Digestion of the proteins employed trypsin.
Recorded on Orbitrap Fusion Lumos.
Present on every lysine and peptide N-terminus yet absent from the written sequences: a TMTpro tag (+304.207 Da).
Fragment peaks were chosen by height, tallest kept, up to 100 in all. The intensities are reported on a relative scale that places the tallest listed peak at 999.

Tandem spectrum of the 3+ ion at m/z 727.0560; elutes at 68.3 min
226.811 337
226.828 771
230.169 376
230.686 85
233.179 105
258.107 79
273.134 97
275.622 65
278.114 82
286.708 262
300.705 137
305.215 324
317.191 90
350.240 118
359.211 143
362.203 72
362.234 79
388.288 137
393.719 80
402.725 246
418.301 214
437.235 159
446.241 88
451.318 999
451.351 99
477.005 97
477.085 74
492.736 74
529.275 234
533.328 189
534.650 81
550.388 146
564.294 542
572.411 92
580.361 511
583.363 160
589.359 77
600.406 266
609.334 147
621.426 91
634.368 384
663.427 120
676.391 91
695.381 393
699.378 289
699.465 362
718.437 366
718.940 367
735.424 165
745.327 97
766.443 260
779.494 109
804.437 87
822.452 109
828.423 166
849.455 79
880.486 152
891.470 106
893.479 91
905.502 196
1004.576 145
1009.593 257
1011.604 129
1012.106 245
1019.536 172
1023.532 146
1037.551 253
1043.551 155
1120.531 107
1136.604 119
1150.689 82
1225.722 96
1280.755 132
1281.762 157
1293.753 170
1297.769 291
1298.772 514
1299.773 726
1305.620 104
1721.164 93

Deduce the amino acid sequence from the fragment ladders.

Given a precursor m/z of 727.0560 and a charge of 3+, the neutral mass equals 2178.146 Da.

y ions, from the C-terminus, starting at water plus a proton (19.018):
y1 451.318: +432.300 = K(+304.21)
y2 580.361: +129.043 = E
y3 766.443: +186.082 = W
y4 880.486: +114.043 = N
y5 1043.551: +163.065 = Y
The gap from the last y ion to the whole peptide (MH+) is 1135.60, which corresponds to a gap, not read here

With a proton (1.007) as the starting point, the b ladder from the N-terminus reads:
b1 418.301: +417.294 = L/I with the terminal +304.21
b2 533.328: +115.027 = a gap consistent with D
b3 634.368: +101.040 = T
b4 735.424: +101.056 = T
b5 822.452: +87.028 = S
b7 1037.551: +215.099 = a gap, perhaps N + T, or Q + S
b8 1136.604: +99.053 = V

That gives L[115.027 Da]TTS[215.099 Da]VYNWEK; these steps do not settle the rest. Each L may be isoleucine.

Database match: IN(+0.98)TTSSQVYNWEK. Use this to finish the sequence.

115.027 Da is N(+0.98), whose residues add up to 115.027.
215.099 Da is SQ, whose residues add up to 215.091.
Calculated mass 2178.145 Da; observed 2178.146 Da.

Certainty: near certain, 99%
Peak assignments: 451.32 y_1, 580.36 y_2, 634.37 b_3, 305.22 whole tag, 766.44 y_3, 1037.55 b_7, 418.30 b_1, 533.33 b_2, 1019.54 b_7-H2O, 735.42 b_4, 1043.55 y_5, 880.49 y_4, 1136.60 b_8, 822.45 b_5, 891.47 b_6-H2O, 804.44 b_5-H2O